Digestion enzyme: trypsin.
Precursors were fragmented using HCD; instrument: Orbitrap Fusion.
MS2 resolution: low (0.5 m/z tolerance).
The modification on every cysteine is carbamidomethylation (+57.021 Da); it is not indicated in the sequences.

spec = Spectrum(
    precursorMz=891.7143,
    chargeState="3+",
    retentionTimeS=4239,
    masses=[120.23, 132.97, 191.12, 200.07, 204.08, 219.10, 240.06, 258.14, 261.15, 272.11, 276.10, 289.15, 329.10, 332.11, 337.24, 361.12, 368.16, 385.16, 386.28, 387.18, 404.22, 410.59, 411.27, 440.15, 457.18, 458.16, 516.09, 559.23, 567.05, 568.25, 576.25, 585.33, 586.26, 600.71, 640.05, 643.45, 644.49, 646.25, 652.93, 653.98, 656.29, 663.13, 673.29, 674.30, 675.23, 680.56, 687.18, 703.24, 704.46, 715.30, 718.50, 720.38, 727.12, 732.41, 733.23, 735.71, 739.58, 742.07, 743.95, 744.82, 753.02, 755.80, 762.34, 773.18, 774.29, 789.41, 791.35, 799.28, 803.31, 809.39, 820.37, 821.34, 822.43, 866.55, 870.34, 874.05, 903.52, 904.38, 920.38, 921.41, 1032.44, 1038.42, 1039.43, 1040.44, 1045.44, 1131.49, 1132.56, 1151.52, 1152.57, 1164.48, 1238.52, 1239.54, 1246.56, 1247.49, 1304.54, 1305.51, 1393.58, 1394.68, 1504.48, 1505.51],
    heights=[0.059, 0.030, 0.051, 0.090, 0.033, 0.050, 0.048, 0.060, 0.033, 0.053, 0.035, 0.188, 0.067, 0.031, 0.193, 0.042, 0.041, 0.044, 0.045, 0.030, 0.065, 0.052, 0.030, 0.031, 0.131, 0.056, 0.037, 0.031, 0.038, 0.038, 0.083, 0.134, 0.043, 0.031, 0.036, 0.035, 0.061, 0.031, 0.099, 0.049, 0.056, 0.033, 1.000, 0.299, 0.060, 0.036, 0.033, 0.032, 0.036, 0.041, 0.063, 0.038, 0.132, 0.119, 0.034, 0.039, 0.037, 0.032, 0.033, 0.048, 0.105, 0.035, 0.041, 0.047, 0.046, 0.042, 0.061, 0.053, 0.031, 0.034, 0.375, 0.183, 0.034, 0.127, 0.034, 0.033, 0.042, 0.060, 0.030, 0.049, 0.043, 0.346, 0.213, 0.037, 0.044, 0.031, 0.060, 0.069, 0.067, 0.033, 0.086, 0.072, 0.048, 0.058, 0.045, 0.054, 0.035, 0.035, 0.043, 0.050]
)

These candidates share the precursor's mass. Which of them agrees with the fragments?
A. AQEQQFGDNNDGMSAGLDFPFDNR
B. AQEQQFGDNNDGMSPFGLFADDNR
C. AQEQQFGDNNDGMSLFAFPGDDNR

Chosen: C (AQEQQFGDNNDGMSLFAFPGDDNR). Matching the b and y ions to the spectrum gives 17 for A, 16 for B and 21 for C.

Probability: 99%
Labelled peaks: 289.15 (y2 +NR) | 404.22 (y3 +D) | 576.25 (y5 +GD) | 673.29 (y6 +P) | 337.24 (y6++) | 820.37 (y7 +F) | 1038.42 (y9 +FA) | 1151.52 (y10 +L) | 1238.52 (y11 +S) | 200.07 (b2 +AQ) | 329.10 (b3 +E) | 457.18 (b4 +Q) | 585.33 (b5 +Q) | 732.41 (b6 +F) | 789.41 (b7 +G) | 904.38 (b8 +D) | 1132.56 (b10 +NN) | 1247.49 (b11 +D) | 1304.54 (b12 +G) | 652.93 (b12++) | 272.11 (y2-NH3) | 559.23 (y5-NH3) | 656.29 (y6-NH3) | 803.31 (y7-NH3) | 440.15 (b4-NH3) | 568.25 (b5-NH3) | 715.30 (b6-NH3) | 753.02 (b14-H2O++) | 458.16 (b4 M+1) | 586.26 (b5 M+1) | 674.30 (y6 M+1) | 733.23 (b6 M+1) | 821.34 (y7 M+1) | 1039.43 (y9 M+1) | 1239.54 (y11 M+1)